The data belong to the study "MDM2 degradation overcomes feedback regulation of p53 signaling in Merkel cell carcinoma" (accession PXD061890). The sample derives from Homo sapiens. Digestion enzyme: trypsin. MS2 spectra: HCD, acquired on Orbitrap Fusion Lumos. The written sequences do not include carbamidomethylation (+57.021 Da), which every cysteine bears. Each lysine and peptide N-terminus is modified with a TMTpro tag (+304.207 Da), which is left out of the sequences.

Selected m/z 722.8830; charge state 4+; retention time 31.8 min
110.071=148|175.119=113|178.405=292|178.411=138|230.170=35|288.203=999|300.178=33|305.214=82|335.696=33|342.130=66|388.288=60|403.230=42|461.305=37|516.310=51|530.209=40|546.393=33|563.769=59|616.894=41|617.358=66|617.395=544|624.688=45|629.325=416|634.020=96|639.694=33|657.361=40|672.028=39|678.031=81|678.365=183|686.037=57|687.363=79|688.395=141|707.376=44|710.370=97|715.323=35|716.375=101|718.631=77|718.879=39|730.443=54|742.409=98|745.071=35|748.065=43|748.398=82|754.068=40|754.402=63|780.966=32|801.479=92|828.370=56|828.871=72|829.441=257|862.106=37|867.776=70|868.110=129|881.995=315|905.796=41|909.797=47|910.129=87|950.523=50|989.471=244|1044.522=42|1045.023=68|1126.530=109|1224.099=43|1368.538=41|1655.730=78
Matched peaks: 175.119 -> y1; 288.203 -> y2; 403.230 -> y3; 629.325 -> y5; 742.409 -> y6; 829.441 -> y7; 989.471 -> y8; 1126.530 -> y9; 563.769 -> y9^2; 715.323 -> y12^2; 1655.730 -> y14; 828.370 -> y14^2; 1044.522 -> y15^2; 516.310 -> b2; 617.358 -> b3; 688.395 -> b4; 801.479 -> b5; 617.395 -> b6^2; 730.443 -> b8^2; 780.966 -> b9^2; 881.995 -> b11^2; 950.523 -> b12^2; 634.020 -> b12^3; 687.363 -> b13^3; 716.375 -> b14^3; 754.068 -> b15^3; 867.776 -> b18^3; 718.631 -> precursor-NH3^4; 342.130 -> int PED; 530.209 -> int PETSD; 546.393 -> int IK; 110.071 -> immonium H; 305.214 -> intact tag; 718.879 -> precursor-NH3^4 isotope; 754.402 -> b15^3 isotope; 828.871 -> y14^2 isotope; 868.110 -> b18^3 isotope; 1045.023 -> y15^2 isotope
Peptide: PNTAIKPETSDHCSLPEDLR
Confidence: 99%
Calculated mass: 2887.4995 Da; Mass error: +1.2 ppm; Share of listed intensity explained: 75%; Organism: Homo sapiens; Observed mass: 2887.503 Da; Residues whose order the peaks leave open: P1-N2, P7-E8, S10-D11, P16-E17